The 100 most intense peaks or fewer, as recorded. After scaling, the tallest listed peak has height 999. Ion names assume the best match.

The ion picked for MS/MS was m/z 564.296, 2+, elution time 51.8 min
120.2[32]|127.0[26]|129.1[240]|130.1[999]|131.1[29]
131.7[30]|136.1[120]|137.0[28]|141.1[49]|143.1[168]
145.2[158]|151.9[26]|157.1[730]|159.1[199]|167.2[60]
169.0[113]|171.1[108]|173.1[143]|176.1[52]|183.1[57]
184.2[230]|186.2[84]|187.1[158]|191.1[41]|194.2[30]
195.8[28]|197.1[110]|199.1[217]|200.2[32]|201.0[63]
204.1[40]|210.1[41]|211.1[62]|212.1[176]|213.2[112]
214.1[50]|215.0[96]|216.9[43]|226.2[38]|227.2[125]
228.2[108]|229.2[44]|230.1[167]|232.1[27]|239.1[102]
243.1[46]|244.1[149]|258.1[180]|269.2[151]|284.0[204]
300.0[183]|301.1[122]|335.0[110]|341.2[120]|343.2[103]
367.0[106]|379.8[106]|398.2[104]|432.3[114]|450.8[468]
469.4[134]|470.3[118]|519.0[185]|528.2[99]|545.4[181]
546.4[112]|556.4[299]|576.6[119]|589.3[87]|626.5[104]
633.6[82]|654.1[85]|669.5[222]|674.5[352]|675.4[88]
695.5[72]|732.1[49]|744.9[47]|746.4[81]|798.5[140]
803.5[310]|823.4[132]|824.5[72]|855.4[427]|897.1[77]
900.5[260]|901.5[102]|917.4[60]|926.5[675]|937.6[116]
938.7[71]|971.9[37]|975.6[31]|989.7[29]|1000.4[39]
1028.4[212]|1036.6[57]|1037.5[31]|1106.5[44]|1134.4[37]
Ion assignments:
- y_3 +AWR, 432.3
- y_4 +I, 545.4
- y_5 +E, 674.5
- y_6 +E, 803.5
- y_7 +P, 900.5
- y_7^2+, 450.8
- b_2 +VG, 157.1
- b_3 +A, 228.2
- y_2-18, 343.2
- a_2, 129.1
- imm W, 159.1
- y_5 M+1, 675.4
- y_7 M+1, 901.5
Candidates, best first:
* VGAPEEIAWR - firm
Mods: none
Elemental formula: C51H78N14O15
Bonds covered: 6 of 9
Organism: Mycolicibacterium smegmatis
Precursor neutral mass: 1126.577 Da
Order not fixed by the main ion series: V1-G2, A8-R10

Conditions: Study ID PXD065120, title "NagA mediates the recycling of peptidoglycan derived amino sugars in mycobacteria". The origin of the sample is Mycolicibacterium smegmatis. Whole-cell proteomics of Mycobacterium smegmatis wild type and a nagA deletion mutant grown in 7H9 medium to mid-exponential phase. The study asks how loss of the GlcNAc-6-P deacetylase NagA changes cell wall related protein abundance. The peptides come from proteins digested with trypsin. Measured on Orbitrap Fusion. The fragment scans are low resolution (about ±0.5 m/z).